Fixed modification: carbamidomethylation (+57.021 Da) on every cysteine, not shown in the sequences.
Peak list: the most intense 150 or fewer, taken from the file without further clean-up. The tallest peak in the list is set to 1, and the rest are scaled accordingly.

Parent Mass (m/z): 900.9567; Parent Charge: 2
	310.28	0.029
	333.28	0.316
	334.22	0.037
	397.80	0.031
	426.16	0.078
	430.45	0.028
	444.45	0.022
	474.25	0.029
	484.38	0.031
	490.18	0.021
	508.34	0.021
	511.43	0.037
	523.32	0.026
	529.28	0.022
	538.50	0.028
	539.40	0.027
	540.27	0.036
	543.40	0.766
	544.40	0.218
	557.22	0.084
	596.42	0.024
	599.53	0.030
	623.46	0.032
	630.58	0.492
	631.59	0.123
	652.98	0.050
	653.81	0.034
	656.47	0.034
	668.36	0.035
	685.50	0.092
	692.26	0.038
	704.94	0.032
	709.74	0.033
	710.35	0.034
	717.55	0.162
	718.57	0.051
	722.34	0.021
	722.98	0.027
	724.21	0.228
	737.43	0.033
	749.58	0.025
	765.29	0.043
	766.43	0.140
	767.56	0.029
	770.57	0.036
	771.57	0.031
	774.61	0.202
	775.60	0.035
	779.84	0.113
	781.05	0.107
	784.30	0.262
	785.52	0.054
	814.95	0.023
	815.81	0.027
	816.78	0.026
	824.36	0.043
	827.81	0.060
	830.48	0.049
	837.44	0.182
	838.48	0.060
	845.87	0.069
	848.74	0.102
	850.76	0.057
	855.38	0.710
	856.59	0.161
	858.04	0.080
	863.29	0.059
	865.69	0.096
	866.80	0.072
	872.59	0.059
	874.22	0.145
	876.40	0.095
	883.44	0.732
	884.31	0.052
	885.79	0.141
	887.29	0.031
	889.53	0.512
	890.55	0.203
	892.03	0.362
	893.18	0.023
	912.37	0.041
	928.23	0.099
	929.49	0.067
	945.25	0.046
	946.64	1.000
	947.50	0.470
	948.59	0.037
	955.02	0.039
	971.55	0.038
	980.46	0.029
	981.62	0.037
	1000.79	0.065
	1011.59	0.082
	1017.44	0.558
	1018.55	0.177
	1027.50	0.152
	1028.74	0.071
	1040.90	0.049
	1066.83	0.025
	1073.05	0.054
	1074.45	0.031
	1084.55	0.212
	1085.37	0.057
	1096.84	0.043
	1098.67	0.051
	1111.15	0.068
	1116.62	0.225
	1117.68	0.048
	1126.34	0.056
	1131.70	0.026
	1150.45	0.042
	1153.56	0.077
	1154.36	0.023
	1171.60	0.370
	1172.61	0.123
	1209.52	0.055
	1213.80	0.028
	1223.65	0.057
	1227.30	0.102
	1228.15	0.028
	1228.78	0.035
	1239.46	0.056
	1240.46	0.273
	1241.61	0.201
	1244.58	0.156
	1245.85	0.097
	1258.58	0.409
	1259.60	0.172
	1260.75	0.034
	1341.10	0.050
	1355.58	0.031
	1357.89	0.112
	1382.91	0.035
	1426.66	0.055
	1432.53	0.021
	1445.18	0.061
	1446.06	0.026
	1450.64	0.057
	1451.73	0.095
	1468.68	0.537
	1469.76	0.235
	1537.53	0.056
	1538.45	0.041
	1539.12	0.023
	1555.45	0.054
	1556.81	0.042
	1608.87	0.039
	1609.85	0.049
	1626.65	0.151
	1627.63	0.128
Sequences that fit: {"DGALSIQVAGDGSSPISAR": 0.99}
Mods: none; Chemical formula: C74H125N23O29; Theoretical neutral mass: 1799.9014 Da; Precursor error: -1.4 ppm
Marked peaks: 333.28 y3 | 543.40 y5 | 630.58 y6 | 717.55 y7 | 774.61 y8 | 889.53 y9 | 946.64 y10 | 1017.44 y11 | 1116.62 y12 | 1244.58 y13 | 1357.89 y14 | 779.84 y16^2 | 557.22 b6 | 685.50 b7 | 784.30 b8 | 855.38 b9 | 1027.50 b11 | 1084.55 b12 | 1171.60 b13 | 1258.58 b14 | 1355.58 b15 | 1468.68 b16 | 1626.65 b18 | 929.49 y10-NH3 | 1098.67 y12-H2O | 426.16 b5-H2O | 668.36 b7-NH3 | 766.43 b8-H2O | 837.44 b9-H2O | 1153.56 b13-H2O | 1451.73 b16-NH3 | 1608.87 b18-H2O | 1609.85 b18-NH3 | 529.28 a6 | 892.03 parent-H2O^2 | 544.40 y5 13C | 631.59 y6 13C | 718.57 y7 13C | 775.60 y8 13C | 890.55 y9 13C | 947.50 y10 13C | 1018.55 y11 13C | 1085.37 b12 13C | 1117.68 y12 13C | 1172.61 b13 13C | 1259.60 b14 13C | 1469.76 b16 13C | 1627.63 b18 13C

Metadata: Proteins were subjected to digestion with trypsin. The method of fragmentation was CID. Expect fragment mass errors of up to 0.5 m/z.